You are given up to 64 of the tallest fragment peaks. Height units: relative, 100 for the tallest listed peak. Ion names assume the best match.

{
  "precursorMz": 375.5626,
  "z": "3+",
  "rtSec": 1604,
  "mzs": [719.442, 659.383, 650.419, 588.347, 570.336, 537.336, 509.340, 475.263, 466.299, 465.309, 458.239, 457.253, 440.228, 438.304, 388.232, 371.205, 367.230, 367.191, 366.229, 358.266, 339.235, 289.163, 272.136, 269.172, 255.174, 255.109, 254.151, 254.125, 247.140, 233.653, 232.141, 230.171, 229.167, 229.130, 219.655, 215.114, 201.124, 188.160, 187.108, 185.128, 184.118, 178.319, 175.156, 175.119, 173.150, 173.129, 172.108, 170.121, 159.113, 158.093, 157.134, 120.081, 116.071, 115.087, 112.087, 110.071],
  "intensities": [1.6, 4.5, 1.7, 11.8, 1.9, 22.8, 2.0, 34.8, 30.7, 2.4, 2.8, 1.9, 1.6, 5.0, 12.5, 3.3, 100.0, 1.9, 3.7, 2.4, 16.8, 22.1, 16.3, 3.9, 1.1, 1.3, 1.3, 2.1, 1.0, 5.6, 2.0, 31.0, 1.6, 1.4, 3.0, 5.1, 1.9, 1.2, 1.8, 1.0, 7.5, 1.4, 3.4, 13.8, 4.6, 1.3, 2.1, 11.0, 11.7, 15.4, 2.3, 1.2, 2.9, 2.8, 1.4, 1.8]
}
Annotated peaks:
  175.119 y1+
  232.141 y2+
  289.163 y3+
  388.232 y4+
  475.263 y5+
  588.347 y6+
  659.383 y7+
  367.230 b1+
  184.118 b1++
  466.299 b2+
  233.653 b2++
  537.336 b3+
  269.172 b3++
  650.419 b4+
  158.093 y1-NH3+
  215.114 y2-NH3+
  272.136 y3-NH3+
  371.205 y4-NH3+
  457.253 y5-H2O+
  458.239 y5-NH3+
  229.130 y5-H2O++
  570.336 y6-H2O+
  719.442 b5-H2O+
  339.235 a1+
  438.304 a2+
  509.340 a3+
  157.134 int. AL-CO
  159.113 int. SV-CO
  173.129 int. LS-CO
  185.128 int. AL
  187.108 int. SV
  201.124 int. LS
  110.071 imm(H)
  112.087 imm(R-NH3)
  230.171 intact tag
Possible sequences:
  (tmt)-HVALSVGGR (confidence 99%)
Mods: a TMT 6/10/11-plex tag on the N-terminus
Molecular formula: C46[13C]4H86N15[15N]O13
Explained intensity: 88%
Cleavages seen: 8 of 8
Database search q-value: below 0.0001
Protein match: NudC domain-containing protein 2 (NUDCD2, Q8WVJ2)
Location: 51-59
Stretches of unproven order: none

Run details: The biological material was derived from Homo sapiens. Sample details: material: cultured cells. Proteolytic enzyme: trypsin. The instrument in this experiment was Orbitrap Fusion Lumos; ions were fragmented by HCD.